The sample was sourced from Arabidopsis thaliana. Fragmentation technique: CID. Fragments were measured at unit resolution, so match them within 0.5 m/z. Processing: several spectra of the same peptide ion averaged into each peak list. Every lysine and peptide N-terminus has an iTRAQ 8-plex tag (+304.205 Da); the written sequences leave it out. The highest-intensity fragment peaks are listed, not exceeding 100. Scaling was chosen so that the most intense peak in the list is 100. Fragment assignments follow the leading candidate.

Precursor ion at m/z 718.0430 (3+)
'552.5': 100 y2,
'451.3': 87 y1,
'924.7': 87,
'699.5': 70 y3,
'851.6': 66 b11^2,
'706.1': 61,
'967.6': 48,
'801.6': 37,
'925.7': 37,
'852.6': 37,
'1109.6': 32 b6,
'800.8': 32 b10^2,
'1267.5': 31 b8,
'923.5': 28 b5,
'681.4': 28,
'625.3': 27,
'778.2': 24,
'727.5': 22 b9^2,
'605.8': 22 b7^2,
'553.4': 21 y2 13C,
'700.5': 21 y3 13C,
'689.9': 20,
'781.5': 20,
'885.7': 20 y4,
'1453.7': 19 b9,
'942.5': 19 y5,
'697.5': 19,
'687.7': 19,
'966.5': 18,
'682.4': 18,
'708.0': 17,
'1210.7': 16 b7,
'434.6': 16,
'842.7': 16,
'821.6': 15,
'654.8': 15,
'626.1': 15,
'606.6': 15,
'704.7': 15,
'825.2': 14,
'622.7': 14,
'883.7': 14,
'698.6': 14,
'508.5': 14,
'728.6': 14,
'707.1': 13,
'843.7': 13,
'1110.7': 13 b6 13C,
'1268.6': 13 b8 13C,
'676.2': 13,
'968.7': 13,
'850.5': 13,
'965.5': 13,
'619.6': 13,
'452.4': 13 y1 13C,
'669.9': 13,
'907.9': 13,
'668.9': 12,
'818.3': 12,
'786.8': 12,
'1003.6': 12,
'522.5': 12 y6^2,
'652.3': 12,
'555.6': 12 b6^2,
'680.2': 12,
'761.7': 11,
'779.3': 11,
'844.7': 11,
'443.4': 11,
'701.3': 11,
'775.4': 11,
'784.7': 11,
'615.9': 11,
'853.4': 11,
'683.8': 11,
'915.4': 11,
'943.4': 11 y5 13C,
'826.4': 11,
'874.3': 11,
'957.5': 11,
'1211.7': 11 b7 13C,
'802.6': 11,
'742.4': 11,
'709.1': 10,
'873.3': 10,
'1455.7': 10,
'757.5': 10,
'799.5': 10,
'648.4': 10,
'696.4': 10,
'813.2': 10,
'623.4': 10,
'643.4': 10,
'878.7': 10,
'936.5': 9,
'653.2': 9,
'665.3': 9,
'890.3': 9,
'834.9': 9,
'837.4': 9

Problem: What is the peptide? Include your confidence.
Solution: MWTEAWTGWFTK (prob. 99%)

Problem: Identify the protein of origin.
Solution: Beta-galactosidase 1 (BGAL1, Q9SCW1), residues 256 to 267.

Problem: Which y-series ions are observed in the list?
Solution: y1, y2, y3, y4, y5 and y6.

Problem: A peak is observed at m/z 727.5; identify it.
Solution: m/z 727.5 is labelled b9^2, which refers to the first 9 residues (MWTEAWTGW), charge 2+.

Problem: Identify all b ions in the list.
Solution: b5, b6, b7, b8, b9, b10 and b11.